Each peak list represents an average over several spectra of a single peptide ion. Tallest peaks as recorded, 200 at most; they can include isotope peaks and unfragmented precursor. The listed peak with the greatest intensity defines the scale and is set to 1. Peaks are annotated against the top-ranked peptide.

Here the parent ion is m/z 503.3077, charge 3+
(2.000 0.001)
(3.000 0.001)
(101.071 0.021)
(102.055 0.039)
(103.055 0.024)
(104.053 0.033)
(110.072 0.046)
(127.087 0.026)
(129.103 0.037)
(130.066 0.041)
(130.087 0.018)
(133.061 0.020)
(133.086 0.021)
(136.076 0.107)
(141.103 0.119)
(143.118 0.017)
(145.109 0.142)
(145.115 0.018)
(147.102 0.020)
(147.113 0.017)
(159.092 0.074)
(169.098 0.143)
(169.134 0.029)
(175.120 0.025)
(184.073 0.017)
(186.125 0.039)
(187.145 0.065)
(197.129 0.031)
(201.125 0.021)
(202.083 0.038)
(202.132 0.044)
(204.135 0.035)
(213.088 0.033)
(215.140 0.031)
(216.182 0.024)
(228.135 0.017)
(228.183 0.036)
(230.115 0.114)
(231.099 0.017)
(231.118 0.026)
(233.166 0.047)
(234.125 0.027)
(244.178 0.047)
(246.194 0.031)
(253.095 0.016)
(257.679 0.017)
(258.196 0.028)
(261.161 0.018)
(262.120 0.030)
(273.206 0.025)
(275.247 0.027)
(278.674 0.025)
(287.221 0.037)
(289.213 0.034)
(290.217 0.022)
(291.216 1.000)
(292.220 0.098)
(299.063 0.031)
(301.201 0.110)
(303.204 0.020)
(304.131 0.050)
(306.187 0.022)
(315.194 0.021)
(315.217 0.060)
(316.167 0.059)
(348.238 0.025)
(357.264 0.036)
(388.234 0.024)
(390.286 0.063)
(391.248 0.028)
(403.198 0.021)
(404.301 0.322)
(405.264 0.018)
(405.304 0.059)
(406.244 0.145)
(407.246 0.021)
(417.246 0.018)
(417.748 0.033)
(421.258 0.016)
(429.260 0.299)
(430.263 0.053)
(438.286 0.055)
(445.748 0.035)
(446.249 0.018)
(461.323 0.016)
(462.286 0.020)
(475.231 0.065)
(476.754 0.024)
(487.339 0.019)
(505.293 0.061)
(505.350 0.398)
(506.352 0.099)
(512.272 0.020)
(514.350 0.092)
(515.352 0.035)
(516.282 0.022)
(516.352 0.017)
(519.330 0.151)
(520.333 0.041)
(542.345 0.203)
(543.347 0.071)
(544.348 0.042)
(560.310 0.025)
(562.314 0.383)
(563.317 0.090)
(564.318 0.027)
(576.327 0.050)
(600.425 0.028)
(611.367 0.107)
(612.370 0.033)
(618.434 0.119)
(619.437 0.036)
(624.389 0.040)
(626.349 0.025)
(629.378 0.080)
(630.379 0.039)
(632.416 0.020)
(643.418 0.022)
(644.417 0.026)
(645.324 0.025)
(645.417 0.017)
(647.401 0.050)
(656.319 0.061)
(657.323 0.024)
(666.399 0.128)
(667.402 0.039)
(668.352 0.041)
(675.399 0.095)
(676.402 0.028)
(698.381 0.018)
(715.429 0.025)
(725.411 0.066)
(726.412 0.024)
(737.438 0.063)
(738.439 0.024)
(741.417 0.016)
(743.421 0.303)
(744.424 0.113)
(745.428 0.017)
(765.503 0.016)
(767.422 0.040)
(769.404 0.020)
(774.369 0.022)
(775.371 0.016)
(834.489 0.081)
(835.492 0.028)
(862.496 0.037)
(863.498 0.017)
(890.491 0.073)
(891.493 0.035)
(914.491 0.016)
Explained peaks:
- y1, 291.22
- y2, 404.30
- y3, 505.35
- y4, 618.43
- y5, 765.50
- b1, 202.13
- b2, 315.22
- b4, 429.26
- b5, 542.35
- b6, 629.38
- b7, 743.42
- b8, 890.49
- y1-H2O, 273.21
- y3-H2O, 487.34
- y4-H2O, 600.43
- b6-H2O, 611.37
- b7-H2O, 725.41
- a2, 287.22
- a5, 514.35
- a7, 715.43
- a8, 862.50
- internal SN-H2O, 184.07
- internal LT-CO, 187.15
- internal LT-H2O, 197.13
- internal IS, 201.13
- internal SN, 202.08
- internal LT, 215.14
- internal IGG, 228.14
- internal FL-CO, 233.17
- internal NF-CO, 234.13
- internal FL, 261.16
- internal NF, 262.12
- tag ion, 145.11
- y1 13C, 292.22
- y2 13C, 405.30
- b4 13C, 430.26
- y3 13C, 506.35
- a5 13C, 515.35
- a5 13C2, 516.35
- b5 13C, 543.35
- b5 13C2, 544.35
- b6-H2O 13C, 612.37
- y4 13C, 619.44
- b6 13C, 630.38
- b7-H2O 13C, 726.41
- b7 13C, 744.42
- b7 13C2, 745.43
- a8 13C, 863.50
- b8 13C, 891.49
Leading candidate: (itraq4)-GIGGISNFLTLK(itraq4) (prob. 99%)
Modified residues: an iTRAQ 4-plex tag on the N-terminus and an iTRAQ 4-plex tag on K12; Formula: C64[13C]6H118N16[15N]2O18; Calculated monoisotopic mass: 1506.9013 Da; Bond coverage: 10 of 11; Stretches of unproven order: none

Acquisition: Species: Plasmodium falciparum. Acquired with HCD fragmentation.